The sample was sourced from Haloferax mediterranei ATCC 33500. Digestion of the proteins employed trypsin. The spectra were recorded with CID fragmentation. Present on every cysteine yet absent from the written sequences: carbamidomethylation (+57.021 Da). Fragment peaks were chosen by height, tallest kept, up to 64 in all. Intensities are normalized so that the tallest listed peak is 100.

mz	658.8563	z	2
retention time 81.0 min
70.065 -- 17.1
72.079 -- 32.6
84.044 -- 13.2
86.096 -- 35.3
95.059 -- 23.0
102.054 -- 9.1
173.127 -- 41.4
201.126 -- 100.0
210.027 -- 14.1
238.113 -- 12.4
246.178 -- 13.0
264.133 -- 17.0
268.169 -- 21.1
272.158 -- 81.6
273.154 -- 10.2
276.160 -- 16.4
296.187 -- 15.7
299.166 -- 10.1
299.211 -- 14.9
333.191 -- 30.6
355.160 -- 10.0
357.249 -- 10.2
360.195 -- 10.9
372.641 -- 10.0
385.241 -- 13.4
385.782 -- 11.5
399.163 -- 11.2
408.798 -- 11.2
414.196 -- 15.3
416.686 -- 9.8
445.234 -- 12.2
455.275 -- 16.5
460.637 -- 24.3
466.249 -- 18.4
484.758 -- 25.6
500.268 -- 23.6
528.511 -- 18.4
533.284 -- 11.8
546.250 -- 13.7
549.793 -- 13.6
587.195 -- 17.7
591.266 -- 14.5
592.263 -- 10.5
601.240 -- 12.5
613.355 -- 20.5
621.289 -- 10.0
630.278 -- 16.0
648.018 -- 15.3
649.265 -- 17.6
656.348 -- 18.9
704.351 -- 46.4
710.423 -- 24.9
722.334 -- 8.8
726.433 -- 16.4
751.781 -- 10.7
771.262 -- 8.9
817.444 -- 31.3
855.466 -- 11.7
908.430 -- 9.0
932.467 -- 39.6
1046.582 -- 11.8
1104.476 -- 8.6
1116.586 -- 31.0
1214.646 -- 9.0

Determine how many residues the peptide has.
A total of 12 residues.

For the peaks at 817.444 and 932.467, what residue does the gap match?
The residue matching the gap of 115.023 is aspartate (D), residue mass 115.027.

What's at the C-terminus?
R = arginine.

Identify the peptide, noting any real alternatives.
SLALDILEEGTR [secure]

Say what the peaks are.
276.16 (y2), 333.19 (y3), 591.27 (y5), 704.35 (y6), 817.44 (y7), 932.47 (y8), 1116.59 (y10), 201.13 (b2), 272.16 (b3), 385.24 (b4), 500.27 (b5), 613.36 (b6), 726.43 (b7), 855.47 (b8), 549.79 (y10-H2O++), 173.13 (a2), 357.25 (a4), 84.04 (imm(E-H2O)), 86.10 (imm(L/I)), 102.05 (imm(E))

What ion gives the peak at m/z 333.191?
What appears at m/z 333.191 is y3, namely the last 3 residues (GTR), charge 1+.

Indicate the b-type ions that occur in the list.
b2, b3, b4, b5, b6, b7 and b8.

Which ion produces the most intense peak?
The peak at m/z 201.126 comes from b2, that is, the first 2 residues (SL), charge 1+.

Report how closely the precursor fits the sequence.
Calc. m/z 658.8564, error -0.2 ppm.